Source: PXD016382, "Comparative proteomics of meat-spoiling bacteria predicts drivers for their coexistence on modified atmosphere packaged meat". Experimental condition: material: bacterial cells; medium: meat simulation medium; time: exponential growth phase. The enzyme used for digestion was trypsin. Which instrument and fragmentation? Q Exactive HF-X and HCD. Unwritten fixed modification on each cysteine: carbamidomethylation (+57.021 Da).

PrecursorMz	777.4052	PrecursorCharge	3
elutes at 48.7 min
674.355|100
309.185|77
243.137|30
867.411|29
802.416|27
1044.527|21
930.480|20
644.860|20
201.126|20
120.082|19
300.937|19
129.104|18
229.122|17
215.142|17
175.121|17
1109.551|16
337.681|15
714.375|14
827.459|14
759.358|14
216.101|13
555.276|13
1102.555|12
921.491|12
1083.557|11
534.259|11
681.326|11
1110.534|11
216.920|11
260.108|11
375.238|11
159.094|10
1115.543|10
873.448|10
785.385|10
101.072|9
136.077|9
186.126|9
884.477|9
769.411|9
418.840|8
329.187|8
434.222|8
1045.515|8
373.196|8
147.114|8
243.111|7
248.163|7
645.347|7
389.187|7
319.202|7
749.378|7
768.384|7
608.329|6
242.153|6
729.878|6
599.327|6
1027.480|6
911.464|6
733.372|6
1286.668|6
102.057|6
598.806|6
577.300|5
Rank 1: VEEEKVLGW[+31.9898]LANGAQPSDTVR
Confidence: 0.90
Molecular formula: C100H160N28O36; Explained intensity: 44%; Backbone bonds with an ion: 14 of 20; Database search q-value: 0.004; Protein: Small ribosomal subunit protein bS16 (rpsP, A0AAW9K9C2); Species: Carnobacterium maltaromaticum; Neutral mass: 2329.194 Da
Peak annotations: 175.121 is y1+; 375.238 is y3+; 577.300 is y5+; 674.355 is y6+; 337.681 is y6++; 802.416 is y7+; 873.448 is y8+; 930.480 is y9+; 1044.527 is y10+; 1115.543 is y11+; 229.122 is b2+; 714.375 is b6+; 827.459 is b7+; 884.477 is b8+; 1102.555 is b9+; 608.329 is b10++; 1286.668 is b11+; 785.385 is y7-NH3+; 1027.480 is y10-NH3+; 599.327 is b10-H2O++; 201.126 is a2+; 243.111 is internal ANG; 389.187 is internal LGW[+31.9898]; 101.072 is imm Q; 102.057 is imm E; 159.094 is imm W